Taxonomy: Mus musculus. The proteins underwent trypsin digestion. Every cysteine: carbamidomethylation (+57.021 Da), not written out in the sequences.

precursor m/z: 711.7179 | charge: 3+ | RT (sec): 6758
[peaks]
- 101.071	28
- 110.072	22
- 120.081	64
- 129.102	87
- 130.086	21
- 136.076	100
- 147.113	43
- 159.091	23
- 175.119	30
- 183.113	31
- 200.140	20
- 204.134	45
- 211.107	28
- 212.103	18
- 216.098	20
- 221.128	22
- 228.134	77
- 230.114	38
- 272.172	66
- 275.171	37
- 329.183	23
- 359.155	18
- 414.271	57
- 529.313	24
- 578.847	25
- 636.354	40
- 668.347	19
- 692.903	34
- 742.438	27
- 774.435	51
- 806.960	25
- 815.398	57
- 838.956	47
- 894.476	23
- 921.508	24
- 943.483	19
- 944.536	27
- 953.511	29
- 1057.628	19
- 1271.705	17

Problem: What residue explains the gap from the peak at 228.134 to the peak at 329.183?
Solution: The distance between the peaks is 101.049, which fits the residue mass of threonine (T), 101.048.

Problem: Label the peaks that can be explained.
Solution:
- immonium Q, 101.071
- y1-H2O, 129.102
- y1-NH3, 130.086
- immonium Y, 136.076
- y1, 147.113
- a2, 200.140
- y2, 204.134
- b2-NH3, 211.107
- int. TQ-H2O, 212.103
- int. NT, 216.098
- b2, 228.134
- int. TQ, 230.114
- y3, 275.171
- b3, 329.183
- int. TQE, 359.155
- y10²⁺, 529.313
- y11²⁺, 578.847
- y12²⁺, 636.354
- y13²⁺, 692.903
- y14-CH4SO²⁺, 742.438
- y14²⁺, 774.435
- y15-CH4SO²⁺, 806.960
- b14-NH3²⁺, 815.398
- y15²⁺, 838.956
- y16-NH3²⁺, 894.476
- y17-CH4SO²⁺, 921.508
- y9, 944.536
- y17²⁺, 953.511
- y10, 1057.628
- y12, 1271.705

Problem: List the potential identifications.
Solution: INTQEYLDVLGRPM[Oxidation]VLAGK
Estimated confidence: very high

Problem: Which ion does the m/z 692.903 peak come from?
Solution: That's y13²⁺ at m/z 692.903, in other words the last 13 residues (LDVLGRPMVLAGK), charge 2+.

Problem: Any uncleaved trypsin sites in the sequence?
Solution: It has none.

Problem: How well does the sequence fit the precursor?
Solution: The theoretical value, m/z 711.7173, yields a relative error of +0.9 ppm.

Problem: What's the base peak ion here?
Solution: m/z 136.076 represents immonium Y, namely the immonium ion of tyrosine.